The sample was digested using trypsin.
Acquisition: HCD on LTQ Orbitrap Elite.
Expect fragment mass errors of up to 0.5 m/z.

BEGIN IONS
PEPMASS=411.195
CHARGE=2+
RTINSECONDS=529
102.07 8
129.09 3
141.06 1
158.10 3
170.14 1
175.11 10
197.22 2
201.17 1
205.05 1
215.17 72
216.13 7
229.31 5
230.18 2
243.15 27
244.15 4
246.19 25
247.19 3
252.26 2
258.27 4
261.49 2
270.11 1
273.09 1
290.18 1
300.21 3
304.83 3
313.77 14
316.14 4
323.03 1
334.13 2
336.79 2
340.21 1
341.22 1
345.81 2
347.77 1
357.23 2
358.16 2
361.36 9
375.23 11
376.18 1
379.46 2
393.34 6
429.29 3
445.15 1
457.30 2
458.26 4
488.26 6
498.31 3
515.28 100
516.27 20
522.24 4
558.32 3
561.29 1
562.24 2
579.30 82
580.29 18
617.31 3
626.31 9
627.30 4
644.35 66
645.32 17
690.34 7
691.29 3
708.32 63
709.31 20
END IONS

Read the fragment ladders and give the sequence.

With a charge of 2+, the precursor at m/z 411.195 amounts to 820.375 Da as a neutral molecule.

y series, C-terminal end first, starting from the mass of water plus a proton (19.018):
y1 175.11: +156.09 = R
y2 246.19: +71.08 = A
y3 375.23: +129.04 = E
y4 522.24: +147.01 = tentatively F, or M(+15.99)
y5 579.30: +57.06 = G
y6 708.32: +129.02 = E
Between the last y ion and the whole peptide (MH+): 113.06 = L/I

b series, N-terminal end first, starting from the mass of a proton (1.007):
b2 243.15: +242.14 = a gap (could be E + L/I, or K/Q + N, in either order)
b3 300.21: +57.06 = G

Together the steps give LEG[147.01 Da]EAR, with each open stretch written as its mass. L stands for leucine or isoleucine, which have the same mass.

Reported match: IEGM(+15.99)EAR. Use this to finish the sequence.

Gap 147.01 -> M(+15.99) (147.035)
Peptide mass: 820.375 Da (calculated).

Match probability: 99%
Assigned peaks:
y1-NH3+ 158.10
y1+ 175.11
a2+ 215.17
b2+ 243.15
y2+ 246.19
b3+ 300.21
y3-H2O+ 357.23
y3+ 375.23
y3+ iso1 376.18
b4-H2O+ 429.29
y4+ 522.24
b5-H2O+ 558.32
y5+ 579.30
y5+ iso1 580.29
y6-H2O+ 690.34
y6+ 708.32
y6+ iso1 709.31